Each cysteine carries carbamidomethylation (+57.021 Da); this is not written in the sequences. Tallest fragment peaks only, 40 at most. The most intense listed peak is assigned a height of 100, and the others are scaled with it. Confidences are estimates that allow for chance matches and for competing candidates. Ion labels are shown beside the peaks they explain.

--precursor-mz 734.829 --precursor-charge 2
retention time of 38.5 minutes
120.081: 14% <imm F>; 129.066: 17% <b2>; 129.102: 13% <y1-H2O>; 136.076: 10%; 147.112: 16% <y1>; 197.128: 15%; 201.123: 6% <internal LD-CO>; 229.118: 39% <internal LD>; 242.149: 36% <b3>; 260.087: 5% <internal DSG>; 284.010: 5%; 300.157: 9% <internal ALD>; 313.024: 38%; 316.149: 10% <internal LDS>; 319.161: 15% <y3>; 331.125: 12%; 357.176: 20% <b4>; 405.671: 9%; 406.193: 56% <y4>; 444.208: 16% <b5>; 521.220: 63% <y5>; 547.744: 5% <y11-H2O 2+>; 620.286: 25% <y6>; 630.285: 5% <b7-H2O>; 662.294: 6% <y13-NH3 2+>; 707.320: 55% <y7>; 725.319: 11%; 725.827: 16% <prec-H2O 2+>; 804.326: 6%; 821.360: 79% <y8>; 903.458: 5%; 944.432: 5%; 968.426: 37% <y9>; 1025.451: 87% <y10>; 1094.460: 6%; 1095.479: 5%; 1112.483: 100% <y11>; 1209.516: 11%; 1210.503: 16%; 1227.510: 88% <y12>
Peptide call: GALDSGFNSVDSGDK (0.99)
Modifications: none
Molecular formula: C60H93N17O26
Precursor neutral mass: 1467.643 Da
Order not fixed by the main ion series: G1-A2, G13-D14

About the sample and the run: The sample was sourced from Homo sapiens. The fragmentation method was HCD.